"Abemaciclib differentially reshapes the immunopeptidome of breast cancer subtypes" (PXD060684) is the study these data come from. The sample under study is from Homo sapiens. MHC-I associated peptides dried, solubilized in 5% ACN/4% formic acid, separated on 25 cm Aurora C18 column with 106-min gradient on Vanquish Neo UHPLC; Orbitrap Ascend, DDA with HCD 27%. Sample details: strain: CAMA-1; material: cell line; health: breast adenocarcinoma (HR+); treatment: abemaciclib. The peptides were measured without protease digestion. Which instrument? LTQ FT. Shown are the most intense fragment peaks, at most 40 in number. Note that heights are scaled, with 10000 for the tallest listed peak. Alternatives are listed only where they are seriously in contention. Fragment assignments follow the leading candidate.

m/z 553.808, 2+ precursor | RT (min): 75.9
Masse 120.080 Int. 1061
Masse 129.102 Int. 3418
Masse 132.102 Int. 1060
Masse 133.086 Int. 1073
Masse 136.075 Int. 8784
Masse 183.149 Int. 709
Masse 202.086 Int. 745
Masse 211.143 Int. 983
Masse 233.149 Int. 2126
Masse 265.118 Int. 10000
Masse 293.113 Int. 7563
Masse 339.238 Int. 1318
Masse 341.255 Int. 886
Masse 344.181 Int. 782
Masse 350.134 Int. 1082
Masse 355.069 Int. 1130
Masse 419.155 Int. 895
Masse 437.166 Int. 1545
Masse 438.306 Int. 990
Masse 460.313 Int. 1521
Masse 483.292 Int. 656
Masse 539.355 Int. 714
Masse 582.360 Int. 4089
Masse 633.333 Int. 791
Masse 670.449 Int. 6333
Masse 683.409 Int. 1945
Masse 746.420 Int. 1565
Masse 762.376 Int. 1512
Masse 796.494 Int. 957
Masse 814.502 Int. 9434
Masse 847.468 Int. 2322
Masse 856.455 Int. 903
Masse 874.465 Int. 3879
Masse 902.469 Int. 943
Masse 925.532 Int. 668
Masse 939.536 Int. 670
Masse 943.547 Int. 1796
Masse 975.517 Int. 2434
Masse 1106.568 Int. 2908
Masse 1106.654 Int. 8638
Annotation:
265.118: a2
814.502: y8
136.075: imm(Y)
293.113: b2
670.449: y6
874.465: b8
975.517: b9
233.149: y2
943.547: y9
437.166: b4
460.313: y4
339.238: internal PIK
350.134: b3
132.102: y1
438.306: internal PIKV
211.143: internal PI
796.494: y8-H2O
856.455: b8-H2O
419.155: b4-H2O
341.255: internal IKV
539.355: internal PIKVT
183.149: internal PI-CO
925.532: y9-H2O
Potential peptides:
  YEGSPIKVTL, 99%
Chemical formula: C51H83N11O16; Calculated mass: 1105.6019 Da; Cleavages seen: 7 of 9; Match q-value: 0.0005; Source protein: Nucleophosmin (NPM1, P06748); Measured neutral mass: 1105.601 Da